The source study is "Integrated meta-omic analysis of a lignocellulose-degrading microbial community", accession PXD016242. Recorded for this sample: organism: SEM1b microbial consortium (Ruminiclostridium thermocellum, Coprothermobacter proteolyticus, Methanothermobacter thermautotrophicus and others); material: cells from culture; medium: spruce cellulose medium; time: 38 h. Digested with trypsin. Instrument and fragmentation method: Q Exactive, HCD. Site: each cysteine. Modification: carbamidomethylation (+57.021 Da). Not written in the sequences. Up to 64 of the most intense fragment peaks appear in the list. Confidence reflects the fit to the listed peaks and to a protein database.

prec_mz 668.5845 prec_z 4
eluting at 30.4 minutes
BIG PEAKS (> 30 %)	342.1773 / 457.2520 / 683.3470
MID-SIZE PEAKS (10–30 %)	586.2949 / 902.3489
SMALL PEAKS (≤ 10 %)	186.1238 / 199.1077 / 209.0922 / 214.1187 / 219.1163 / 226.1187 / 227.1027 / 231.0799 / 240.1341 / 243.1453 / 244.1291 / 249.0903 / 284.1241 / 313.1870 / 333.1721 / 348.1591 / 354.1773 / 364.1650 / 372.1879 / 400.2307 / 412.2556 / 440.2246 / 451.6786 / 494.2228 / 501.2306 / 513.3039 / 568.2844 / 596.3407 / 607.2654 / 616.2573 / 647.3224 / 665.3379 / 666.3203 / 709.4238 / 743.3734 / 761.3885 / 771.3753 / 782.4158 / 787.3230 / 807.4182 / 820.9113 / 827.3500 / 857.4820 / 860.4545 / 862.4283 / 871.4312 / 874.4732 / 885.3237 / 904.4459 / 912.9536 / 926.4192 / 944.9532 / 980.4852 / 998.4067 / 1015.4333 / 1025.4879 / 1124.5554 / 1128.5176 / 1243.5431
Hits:
1. NKEEN[Deamidated]GNDLIDKIGVTM[Oxidation]VPEGPAGR isolated at M+1: 90%
PTMs: deamidation on N5 and oxidation on M17
Calculated monoisotopic mass: 2669.2967 Da
Bonds covered: 17 of 24
Residues whose order the peaks leave open: N1-K2, G6-N7, K12-G14, P22-R25
Peak identities:
199.1077 int. PE-CO
209.0922 int. PE-H2O
226.1187 b2-NH3
227.1027 int. PE
231.0799 int. TM[Oxidation]-H2O
243.1453 b2
244.1291 int. DK
249.0903 int. TM[Oxidation]
284.1241 int. PEG
333.1721 y7-H2O^2
342.1773 y7^2
348.1591 int. VTM[Oxidation]
354.1773 b3-H2O
372.1879 b3
400.2307 y4
440.2246 y5-NH3
451.6786 b8^2
457.2520 y5
501.2306 b4
568.2844 y6-H2O
586.2949 y6
616.2573 b5
665.3379 y7-H2O
666.3203 y7-NH3
683.3470 y7
771.3753 b14^2
782.4158 y8
787.3230 b7
820.9113 b15^2
862.4283 b16-H2O^2
871.4312 b16^2
885.3237 b8-NH3
902.3489 b8
944.9532 b17^2
998.4067 b9-NH3
1015.4333 b9
1128.5176 b10
1243.5431 b11